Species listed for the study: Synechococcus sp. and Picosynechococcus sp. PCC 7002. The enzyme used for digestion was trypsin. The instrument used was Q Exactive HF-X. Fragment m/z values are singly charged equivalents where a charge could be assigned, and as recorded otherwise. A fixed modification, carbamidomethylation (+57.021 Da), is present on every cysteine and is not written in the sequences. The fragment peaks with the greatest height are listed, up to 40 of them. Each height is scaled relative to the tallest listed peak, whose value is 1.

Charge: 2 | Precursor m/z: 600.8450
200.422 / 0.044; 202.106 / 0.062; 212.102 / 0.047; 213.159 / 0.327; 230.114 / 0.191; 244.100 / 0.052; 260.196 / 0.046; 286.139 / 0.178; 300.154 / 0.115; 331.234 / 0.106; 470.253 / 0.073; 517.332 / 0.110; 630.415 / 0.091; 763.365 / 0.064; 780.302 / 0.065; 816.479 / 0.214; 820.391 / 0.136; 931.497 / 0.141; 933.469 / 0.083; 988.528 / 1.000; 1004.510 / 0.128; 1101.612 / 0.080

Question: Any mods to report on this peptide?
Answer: No modifications to list.

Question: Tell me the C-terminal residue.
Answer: K, that is, lysine.

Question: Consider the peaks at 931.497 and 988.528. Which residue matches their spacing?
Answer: The gap comes to 57.031. The residue that fits is glycine (G), residue mass 57.021.

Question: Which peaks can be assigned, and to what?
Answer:
m/z 213.159: b2
m/z 260.196: y2
m/z 286.139: int. LGD
m/z 300.154: int. GEL
m/z 331.234: y3
m/z 517.332: y5
m/z 630.415: y6
m/z 816.479: y8
m/z 931.497: y9
m/z 988.528: y10
m/z 1101.612: y11

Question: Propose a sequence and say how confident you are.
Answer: VLGDGELSVALK
Estimated confidence: 0.99

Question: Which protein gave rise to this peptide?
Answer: Large ribosomal subunit protein uL15 (rplO, B1XJJ0, Picosynechococcus sp.), residues 112 to 123.

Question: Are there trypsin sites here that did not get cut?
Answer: No site was missed.

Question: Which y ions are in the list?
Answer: y2, y3, y5, y6, y8, y9, y10 and y11.